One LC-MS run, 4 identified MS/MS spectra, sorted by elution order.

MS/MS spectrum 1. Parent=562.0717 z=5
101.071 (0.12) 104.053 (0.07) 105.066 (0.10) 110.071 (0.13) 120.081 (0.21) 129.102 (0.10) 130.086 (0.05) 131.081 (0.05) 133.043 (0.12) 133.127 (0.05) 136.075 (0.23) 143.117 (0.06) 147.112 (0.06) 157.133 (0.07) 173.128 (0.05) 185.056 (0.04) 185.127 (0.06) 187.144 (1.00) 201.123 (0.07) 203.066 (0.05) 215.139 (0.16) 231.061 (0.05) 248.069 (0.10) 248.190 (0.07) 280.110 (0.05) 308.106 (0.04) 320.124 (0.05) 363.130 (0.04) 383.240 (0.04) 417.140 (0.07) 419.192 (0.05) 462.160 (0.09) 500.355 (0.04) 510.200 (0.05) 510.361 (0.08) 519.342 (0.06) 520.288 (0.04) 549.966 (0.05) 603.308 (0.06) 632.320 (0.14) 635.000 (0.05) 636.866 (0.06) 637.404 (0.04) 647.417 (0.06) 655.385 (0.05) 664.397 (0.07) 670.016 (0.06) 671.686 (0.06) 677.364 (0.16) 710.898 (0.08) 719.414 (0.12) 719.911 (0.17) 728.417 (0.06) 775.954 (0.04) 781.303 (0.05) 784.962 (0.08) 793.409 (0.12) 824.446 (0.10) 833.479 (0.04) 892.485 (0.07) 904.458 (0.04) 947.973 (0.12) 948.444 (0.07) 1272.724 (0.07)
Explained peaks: y1 +K at 147.112 | y3 +HV at 383.240 | y6 +C(cam)LH at 793.409 | y7 +V at 892.485 | y11 at 1272.724 | y11^2 at 636.866 | y14^2 +SC(cam)K at 824.446 | y14^3 at 549.966 | y15^2 +C(cam) at 904.458 | y15^3 at 603.308 | y16^2 +S at 947.973 | y16^3 at 632.320 | y17^3 +I at 670.016 | b3 +TTC(cam) at 363.130 | b4 +F at 510.200 | y1-H2O at 129.102 | y1-NH3 at 130.086 | b7-H2O at 781.303 | M immonium at 104.053 | H immonium at 110.071 | F immonium at 120.081 | C(cam) immonium at 133.043
ID: TTC(cam)FMSAISC(cam)SC(cam)KPGLLVC(cam)LHHVK - 90%
Mods: carbamidomethylation on C3, carbamidomethylation on C10, carbamidomethylation on C12 and carbamidomethylation on C19
Precursor error: -1.3 ppm

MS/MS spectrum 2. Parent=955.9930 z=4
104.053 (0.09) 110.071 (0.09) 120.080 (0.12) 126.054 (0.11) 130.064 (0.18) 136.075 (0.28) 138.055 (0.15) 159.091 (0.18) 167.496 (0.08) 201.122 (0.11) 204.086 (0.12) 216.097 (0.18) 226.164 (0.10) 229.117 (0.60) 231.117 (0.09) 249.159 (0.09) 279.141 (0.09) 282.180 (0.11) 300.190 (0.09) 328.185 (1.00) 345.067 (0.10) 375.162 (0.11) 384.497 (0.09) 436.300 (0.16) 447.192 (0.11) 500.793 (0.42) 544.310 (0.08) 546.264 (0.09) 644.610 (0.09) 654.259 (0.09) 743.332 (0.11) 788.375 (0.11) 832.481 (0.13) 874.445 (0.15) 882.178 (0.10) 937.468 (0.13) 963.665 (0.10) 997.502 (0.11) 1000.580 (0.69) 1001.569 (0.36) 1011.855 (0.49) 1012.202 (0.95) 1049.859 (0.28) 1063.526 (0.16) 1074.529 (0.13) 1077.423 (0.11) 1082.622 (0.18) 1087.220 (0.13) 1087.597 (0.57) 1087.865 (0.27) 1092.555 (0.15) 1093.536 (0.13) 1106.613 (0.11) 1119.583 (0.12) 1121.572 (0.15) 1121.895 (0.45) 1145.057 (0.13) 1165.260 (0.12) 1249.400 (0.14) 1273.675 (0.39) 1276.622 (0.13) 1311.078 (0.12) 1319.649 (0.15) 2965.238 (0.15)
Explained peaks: y10 at 1087.597 | y11 +W at 1273.675 | y20^2 at 1063.526 | y28^3 at 1011.855 | y29^3 +N at 1049.859 | y30^3 +Q at 1092.555 | y31^3 +S at 1121.572 | y32^3 +M at 1165.260 | b2 +LD at 229.117 | b3 +V at 328.185 | b5 +MS at 546.264 | b7 +QN at 788.375 | b20^2 at 1074.529 | a2 at 201.122 | a3 at 300.190 | int PLA at 282.180 | M immonium at 104.053 | H immonium at 110.071 | Y immonium at 136.075 | W immonium at 159.091
ID: LDVMSQNPYNAVIHLGHSNGTVSLWSPAM(ox)KEPLAK - 90%
Mods: oxidation on M29
Precursor error: +9.2 ppm

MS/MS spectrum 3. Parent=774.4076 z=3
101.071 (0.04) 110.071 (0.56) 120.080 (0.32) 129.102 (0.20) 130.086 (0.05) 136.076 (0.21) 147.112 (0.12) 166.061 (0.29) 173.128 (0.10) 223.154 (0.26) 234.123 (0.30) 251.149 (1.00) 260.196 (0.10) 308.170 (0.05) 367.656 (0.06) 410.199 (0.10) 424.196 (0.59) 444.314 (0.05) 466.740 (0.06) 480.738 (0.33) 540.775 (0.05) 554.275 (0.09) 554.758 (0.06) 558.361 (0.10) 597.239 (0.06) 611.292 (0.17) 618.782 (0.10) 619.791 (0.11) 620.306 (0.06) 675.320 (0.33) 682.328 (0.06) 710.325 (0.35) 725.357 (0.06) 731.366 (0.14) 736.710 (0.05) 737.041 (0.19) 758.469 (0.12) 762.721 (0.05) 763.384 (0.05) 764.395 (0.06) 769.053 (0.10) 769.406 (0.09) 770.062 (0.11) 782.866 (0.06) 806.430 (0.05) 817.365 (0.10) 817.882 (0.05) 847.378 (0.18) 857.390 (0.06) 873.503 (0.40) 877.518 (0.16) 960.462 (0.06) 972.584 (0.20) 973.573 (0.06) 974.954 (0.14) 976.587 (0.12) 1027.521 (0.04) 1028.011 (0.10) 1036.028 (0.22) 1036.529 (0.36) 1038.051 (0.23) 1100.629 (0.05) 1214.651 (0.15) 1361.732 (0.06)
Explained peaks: y1 +K at 147.112 | y2 +L at 260.196 | y4 +AL at 444.314 | y5 +N at 558.361 | y7 +SI at 758.469 | y8 +D at 873.503 | y9 +V at 972.584 | y10 +Q at 1100.629 | y11 +N at 1214.651 | y12 +F at 1361.732 | y14^2 +HL at 806.430 | y18^2 at 1036.028 | y19^3 +H at 736.710 | b2 +LH at 251.149 | b3 +G at 308.170 | b6 +C(cam)LE at 710.325 | b7 +H at 847.378 | b7^2 at 424.196 | b8 +L at 960.462 | b8^2 at 480.738 | b9^2 +F at 554.275 | b10^2 +N at 611.292 | b11^2 +Q at 675.320 | b17^2 at 974.954 | y1-H2O at 129.102 | y1-NH3 at 130.086 | y18-NH3^2 at 1027.521 | b14-NH3^2 at 817.365 | a2 at 223.154 | a6 at 682.328 | Q immonium at 101.071 | H immonium at 110.071 | F immonium at 120.080 | y18^2+i at 1036.529
ID: LHGC(cam)LEHLFNQVDSINALLK - 99%
Mods: carbamidomethylation on C4
Precursor error: +0.5 ppm

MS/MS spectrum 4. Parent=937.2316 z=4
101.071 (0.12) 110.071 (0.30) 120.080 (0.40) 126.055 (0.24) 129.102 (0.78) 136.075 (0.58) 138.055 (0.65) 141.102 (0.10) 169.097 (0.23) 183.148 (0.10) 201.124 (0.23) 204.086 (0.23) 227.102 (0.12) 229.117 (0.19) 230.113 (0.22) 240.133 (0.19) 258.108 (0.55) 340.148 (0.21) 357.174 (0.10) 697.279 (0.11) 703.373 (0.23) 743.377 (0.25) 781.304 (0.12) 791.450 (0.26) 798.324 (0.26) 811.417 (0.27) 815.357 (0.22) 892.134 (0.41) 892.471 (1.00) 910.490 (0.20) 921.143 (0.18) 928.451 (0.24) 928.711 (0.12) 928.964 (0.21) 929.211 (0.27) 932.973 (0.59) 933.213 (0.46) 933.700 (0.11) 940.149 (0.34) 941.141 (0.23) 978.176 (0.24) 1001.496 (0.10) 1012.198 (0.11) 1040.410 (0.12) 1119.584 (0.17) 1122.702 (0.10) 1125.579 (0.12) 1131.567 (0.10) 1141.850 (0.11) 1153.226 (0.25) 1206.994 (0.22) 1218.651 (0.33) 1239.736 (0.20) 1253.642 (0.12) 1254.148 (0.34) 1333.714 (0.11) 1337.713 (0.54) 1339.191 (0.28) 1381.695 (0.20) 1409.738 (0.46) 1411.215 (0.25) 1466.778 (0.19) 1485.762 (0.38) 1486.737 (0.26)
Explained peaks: y7 at 791.450 | y12 at 1485.762 | y12^2 at 743.377 | y21^2 at 1253.642 | y23^2 +PA at 1337.713 | y23^3 at 892.134 | y24^3 +S at 921.143 | y25^2 +G at 1409.738 | y25^3 at 940.149 | b2 +QE at 258.108 | b3 +V at 357.174 | b7 at 815.357 | b8 +L at 928.451 | y1-H2O at 129.102 | b3-NH3 at 340.148 | b6-NH3 at 697.279 | b7-NH3 at 798.324 | b19-H2O^2 at 1001.496 | a1 at 101.071 | a2 at 230.113 | p-NH3^4 at 932.973 | int PA-CO at 141.102 | int PA at 169.097 | int EV-CO at 201.124 | int EV at 229.117 | int PAA at 240.133 | H immonium at 110.071 | F immonium at 120.080 | Y immonium at 136.075 | y23^3+i at 892.471
ID: QEVENNTLGSPAASELLEHLKPTYWFSAHLHVK - 90%
Mods: none
Precursor error: +1.9 ppm

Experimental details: The sample was sourced from Homo sapiens. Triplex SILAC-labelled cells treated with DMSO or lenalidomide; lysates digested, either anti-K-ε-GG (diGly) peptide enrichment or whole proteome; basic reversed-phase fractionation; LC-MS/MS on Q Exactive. Sample details: extract: diGly (K-epsilon-GG) ubiquitin remnant enrichment; method: triplex SILAC (light/medium/heavy), basic reversed-phase fractionation, Q Exactive; silac mix: light lenalidomide 1 uM, medium lenalidomide 0.1 uM, heavy DMSO; fraction: 8. The enzyme used for digestion was trypsin. Fragmentation was carried out by HCD.